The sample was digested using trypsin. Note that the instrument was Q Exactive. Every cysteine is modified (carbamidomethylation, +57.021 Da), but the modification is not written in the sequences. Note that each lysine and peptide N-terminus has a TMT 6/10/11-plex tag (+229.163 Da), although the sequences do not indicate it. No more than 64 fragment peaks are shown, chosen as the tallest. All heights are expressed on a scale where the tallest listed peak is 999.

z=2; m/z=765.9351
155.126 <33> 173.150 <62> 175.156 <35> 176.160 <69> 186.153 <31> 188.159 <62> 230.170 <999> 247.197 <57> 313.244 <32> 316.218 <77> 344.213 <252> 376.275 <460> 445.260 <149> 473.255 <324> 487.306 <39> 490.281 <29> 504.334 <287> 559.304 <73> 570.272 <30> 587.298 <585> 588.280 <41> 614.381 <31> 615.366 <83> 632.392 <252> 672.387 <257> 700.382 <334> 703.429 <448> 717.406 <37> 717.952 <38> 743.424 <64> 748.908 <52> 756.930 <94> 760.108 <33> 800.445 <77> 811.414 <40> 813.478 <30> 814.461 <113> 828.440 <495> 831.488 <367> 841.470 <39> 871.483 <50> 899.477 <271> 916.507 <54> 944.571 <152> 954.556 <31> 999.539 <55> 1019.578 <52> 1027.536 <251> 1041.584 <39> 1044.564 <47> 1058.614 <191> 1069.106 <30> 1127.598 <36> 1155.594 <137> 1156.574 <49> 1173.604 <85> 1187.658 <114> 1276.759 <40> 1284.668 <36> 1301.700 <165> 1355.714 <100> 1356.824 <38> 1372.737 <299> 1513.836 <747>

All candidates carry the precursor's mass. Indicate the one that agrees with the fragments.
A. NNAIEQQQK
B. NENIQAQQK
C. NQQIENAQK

(B)
How many b and y ions match? 8 for A, 16 for B and 6 for C.

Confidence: very high, 99%
Assigned peaks:
- 230.170: whole tag
- 587.298: b3
- 828.440: b5
- 376.275: y1
- 703.429: y4
- 831.488: y5
- 700.382: b4
- 473.255: b2
- 504.334: y2
- 899.477: b6
- 672.387: a4
- 632.392: y3
- 344.213: b1
- 1027.536: b7
- 1058.614: y7
- 944.571: y6
- 445.260: a2
- 1155.594: b8
- 1187.658: y8
- 814.461: y5-NH3
- 756.930: p-H2O++
- 615.366: y3-NH3
- 316.218: a1
- 800.445: a5
- 559.304: a3
- 999.539: a7
- 871.483: a6
- 811.414: b5-NH3
- 487.306: y2-NH3
- 1041.584: y7-NH3
- 1127.598: a8
- 614.381: y3-H2O
- 570.272: b3-NH3